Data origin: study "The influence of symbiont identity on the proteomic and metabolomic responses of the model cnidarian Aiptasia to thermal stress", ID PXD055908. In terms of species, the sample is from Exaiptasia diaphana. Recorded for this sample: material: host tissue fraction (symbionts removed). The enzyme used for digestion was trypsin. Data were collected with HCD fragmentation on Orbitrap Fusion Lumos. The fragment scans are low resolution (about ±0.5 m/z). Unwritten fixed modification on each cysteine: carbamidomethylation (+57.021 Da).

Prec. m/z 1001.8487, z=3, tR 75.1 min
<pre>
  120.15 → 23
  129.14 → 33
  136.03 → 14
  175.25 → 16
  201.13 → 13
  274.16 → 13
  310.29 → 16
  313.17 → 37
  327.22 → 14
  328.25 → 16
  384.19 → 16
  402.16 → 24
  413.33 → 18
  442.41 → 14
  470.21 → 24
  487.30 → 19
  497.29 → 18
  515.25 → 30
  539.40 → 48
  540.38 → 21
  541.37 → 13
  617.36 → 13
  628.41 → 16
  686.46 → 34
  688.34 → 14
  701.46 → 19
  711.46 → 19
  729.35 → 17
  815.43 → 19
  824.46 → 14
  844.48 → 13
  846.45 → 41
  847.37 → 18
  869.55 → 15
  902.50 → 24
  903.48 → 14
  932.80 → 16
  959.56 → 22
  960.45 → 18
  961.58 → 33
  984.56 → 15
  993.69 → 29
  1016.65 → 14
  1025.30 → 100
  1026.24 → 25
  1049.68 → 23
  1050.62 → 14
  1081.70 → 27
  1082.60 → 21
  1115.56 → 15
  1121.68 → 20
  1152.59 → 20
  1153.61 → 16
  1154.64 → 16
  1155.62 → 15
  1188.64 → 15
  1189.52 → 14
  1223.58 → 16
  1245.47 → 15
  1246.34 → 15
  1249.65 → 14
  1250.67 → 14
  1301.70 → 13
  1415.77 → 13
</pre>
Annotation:
- y1, 175.25
- y4, 442.41
- y5, 539.40
- y6, 686.46
- y7, 815.43
- y8, 902.50
- y9, 1049.68
- y11, 1249.65
- y18^2, 1025.30
- y19^2, 1081.70
- y21^2, 1188.64
- y22^2, 1245.47
- y23^2, 1301.70
- b3, 274.16
- b5, 402.16
- b6, 515.25
- b7, 628.41
- b8, 729.35
- y3-17, 328.25
- b5-18, 384.19
- b6-18, 497.29
- b8-18, 711.46
- b9-18, 824.46
- b12-18, 1121.68
- a6, 487.30
- y3-18 or b4-18, 327.22
- immonium F, 120.15
- y5 iso1, 540.38
- y8 iso1, 903.48
- y9 iso1, 1050.62
Best hit: SGEAGIITLIPSKPMCVEAFSEFPPLGR (0.99)
Modifications: only the fixed ones
Formula: C135H215N33O40S2
Monoisotopic mass: 3002.5246 Da
Error: -0.1 ppm
Matched intensity: 51%
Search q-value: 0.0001
From protein: Elongation factor 1-alpha (A0A913XGE3)
Precursor neutral mass: 3002.524 Da
Residues whose order the peaks leave open: S1-E3, A4-G5, P11-V17, E18-A19, P25-G27